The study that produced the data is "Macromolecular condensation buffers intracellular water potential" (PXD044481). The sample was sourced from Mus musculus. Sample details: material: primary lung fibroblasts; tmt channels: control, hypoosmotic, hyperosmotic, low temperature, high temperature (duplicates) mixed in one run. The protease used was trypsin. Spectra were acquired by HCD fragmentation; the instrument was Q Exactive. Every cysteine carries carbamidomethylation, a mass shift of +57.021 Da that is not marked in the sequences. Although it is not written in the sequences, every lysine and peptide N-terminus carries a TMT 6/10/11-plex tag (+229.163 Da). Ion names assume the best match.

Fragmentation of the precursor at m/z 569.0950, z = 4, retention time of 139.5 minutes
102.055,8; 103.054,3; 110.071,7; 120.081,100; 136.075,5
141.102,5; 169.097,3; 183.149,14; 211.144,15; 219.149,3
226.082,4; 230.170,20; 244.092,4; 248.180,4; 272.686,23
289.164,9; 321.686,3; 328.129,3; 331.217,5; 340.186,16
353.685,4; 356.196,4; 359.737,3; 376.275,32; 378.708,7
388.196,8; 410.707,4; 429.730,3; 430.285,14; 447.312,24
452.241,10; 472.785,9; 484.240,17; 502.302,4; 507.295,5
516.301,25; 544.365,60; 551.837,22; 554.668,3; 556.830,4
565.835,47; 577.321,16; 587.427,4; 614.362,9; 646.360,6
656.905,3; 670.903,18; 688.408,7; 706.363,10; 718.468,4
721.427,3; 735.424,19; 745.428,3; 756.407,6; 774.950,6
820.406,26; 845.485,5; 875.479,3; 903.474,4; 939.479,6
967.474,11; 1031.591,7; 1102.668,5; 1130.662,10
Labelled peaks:
120.081,imm. F
544.365,y3
565.835,b6^2
376.275,y1
516.301,b5^2
447.312,y2
272.686,y3^2
230.170,tag ion
735.424,b9^2
670.903,b8^2
340.186,int. PLE
211.144,int. PL
183.149,int. PL-CO
430.285,y2-NH3
1130.662,b6
614.362,b7^2
472.785,b4^2
102.055,imm. E
1031.591,b5
141.102,int. PA-CO
1102.668,a6
507.295,b5-H2O^2
718.468,b2
556.830,b6-H2O^2
587.427,b1
169.097,int. PA
359.737,b2^2
Proposed peptide: KMPESVPLEFIPAK
How sure: very high
Not ruled out: none in contention
Modified residues: only the fixed ones
Calculated monoisotopic mass: 2272.3473 Da
Mass error: +1.6 ppm
Explained intensity: 67%
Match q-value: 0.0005
Taxon: Mus musculus
Observed mass: 2272.351 Da